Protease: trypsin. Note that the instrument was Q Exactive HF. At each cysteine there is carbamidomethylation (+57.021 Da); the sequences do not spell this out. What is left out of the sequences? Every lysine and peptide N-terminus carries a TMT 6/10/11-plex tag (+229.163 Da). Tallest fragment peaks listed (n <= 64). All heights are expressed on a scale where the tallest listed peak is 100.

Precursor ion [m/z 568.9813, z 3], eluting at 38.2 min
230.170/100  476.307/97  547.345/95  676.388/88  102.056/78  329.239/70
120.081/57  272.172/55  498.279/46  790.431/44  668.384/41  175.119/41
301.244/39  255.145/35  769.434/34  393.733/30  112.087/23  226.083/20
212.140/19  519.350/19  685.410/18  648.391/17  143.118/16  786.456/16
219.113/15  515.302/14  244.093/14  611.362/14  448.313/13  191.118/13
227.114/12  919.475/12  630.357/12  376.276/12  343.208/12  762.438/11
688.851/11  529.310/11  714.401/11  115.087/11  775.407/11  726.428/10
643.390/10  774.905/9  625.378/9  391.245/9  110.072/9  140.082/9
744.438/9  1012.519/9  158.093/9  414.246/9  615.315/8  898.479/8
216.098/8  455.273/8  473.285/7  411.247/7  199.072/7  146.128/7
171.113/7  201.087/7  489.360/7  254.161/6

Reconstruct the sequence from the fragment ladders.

The precursor sits at m/z 568.9813 with charge 3+, so the neutral mass is 1703.922 Da.

Reading from the C-terminal end, the y series starts at water plus a proton (19.018):
y1 175.119: +156.101 = R
y2 272.172: +97.053 = P
y4 515.302: +243.130 = a gap that fits R + S (order open)
y6 685.410: +170.108 = a gap that fits A + V, or G + L/I (order open)
y7 786.456: +101.046 = T
Remainder from the last y ion to MH+: 918.47 = unidentified residues

b-ion series, N-terminus onward, starting at 1.007 (a proton):
b1 329.239: +328.232 = V with the terminal +229.16
b2 476.307: +147.068 = F
b3 547.345: +71.038 = A
b4 676.388: +129.043 = E
b5 790.431: +114.043 = N
b6 919.475: +129.044 = E

Partial sequence: VFAENET<gap 170.108><gap 243.130>PR.

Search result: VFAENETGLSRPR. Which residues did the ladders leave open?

170.108 = GL (calculated 170.106)
243.130 = SR (calculated 243.133)
Whole peptide: calculated 1703.916 Da, measured 1703.922.

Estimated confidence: 99%
Peaks accounted for:
| m/z | ion |
|---|---|
| 102.056 | Imm-E |
| 112.087 | Imm-R-NH3 |
| 120.081 | Imm-F |
| 143.118 | internal GL-CO |
| 158.093 | y1-NH3 |
| 171.113 | internal GL |
| 175.119 | y1 |
| 191.118 | internal FA-CO |
| 201.087 | internal AE |
| 216.098 | internal EN-CO |
| 219.113 | internal FA |
| 226.083 | internal EN-H2O |
| 230.170 | intact tag |
| 244.093 | internal EN |
| 254.161 | y2-H2O |
| 255.145 | y2-NH3 |
| 272.172 | y2 |
| 301.244 | a1 |
| 329.239 | b1 |
| 343.208 | y6^2+ |
| 393.733 | y7^2+ |
| 411.247 | y3-NH3 |
| 414.246 | internal GLSR |
| 448.313 | a2 |
| 476.307 | b2 |
| 498.279 | y4-NH3 |
| 515.302 | y4 |
| 519.350 | a3 |
| 547.345 | b3 |
| 611.362 | y5-NH3 |
| 615.315 | y11^2+ |
| 648.391 | a4 |
| 668.384 | y6-NH3 |
| 676.388 | b4 |
| 685.410 | y6 |
| 688.851 | y12^2+ |
| 762.438 | a5 |
| 769.434 | y7-NH3 |
| 786.456 | y7 |
| 790.431 | b5 |
| 898.479 | y8-NH3 |
| 919.475 | b6 |
| 1012.519 | y9-NH3 |